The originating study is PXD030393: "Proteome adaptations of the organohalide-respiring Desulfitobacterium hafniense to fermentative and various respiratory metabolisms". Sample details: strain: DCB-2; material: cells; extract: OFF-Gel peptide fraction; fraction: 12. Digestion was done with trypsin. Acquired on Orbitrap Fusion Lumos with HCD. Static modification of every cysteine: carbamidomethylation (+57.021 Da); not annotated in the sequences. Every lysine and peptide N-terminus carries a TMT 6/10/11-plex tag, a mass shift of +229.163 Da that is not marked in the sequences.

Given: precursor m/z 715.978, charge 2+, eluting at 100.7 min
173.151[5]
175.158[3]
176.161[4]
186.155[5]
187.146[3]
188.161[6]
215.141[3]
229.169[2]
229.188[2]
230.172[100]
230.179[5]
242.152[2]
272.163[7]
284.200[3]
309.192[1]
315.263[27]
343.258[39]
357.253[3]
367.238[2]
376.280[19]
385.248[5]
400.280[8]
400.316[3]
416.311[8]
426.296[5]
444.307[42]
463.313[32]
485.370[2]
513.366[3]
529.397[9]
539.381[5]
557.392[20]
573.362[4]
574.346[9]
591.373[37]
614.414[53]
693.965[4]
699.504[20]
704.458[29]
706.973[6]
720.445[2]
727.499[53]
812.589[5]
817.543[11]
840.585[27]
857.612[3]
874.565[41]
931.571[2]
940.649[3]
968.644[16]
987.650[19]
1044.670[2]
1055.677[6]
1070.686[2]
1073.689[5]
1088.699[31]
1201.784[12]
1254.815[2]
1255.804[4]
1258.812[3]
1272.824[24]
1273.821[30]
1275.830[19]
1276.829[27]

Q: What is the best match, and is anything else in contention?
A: LTLGLIQSK
Confidence: 99%

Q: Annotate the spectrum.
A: y1 (376.280), y2 (463.313), y3 (591.373), y4 (704.458), y5 (817.543), y6 (874.565), y7 (987.650), y8 (1088.699), b1 (343.258), b2 (444.307), b3 (557.392), b4 (614.414), b5 (727.499), b6 (840.585), b7 (968.644), b8 (1055.677), y3-H2O (573.362), y3-NH3 (574.346), y8-H2O (1070.686), b2-H2O (426.296), b3-H2O (539.381), a1 (315.263), a2 (416.311), a3 (529.397), a5 (699.504), a6 (812.589), a7 (940.649), prec-H2O²⁺ (706.973), int(TL-CO) (187.146), int(TL) (215.141), int(IQ) (242.152), int(TLG) (272.163), int(LGL) (284.200), int(TLGL) (385.248), cleaved tag (230.172)

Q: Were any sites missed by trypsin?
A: Missed cleavages: none.

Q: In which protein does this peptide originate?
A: Ribonuclease J (rnj, B8FQY7), residues 97 to 105.

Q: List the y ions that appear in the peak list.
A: y1, y2, y3, y4, y5, y6, y7 and y8.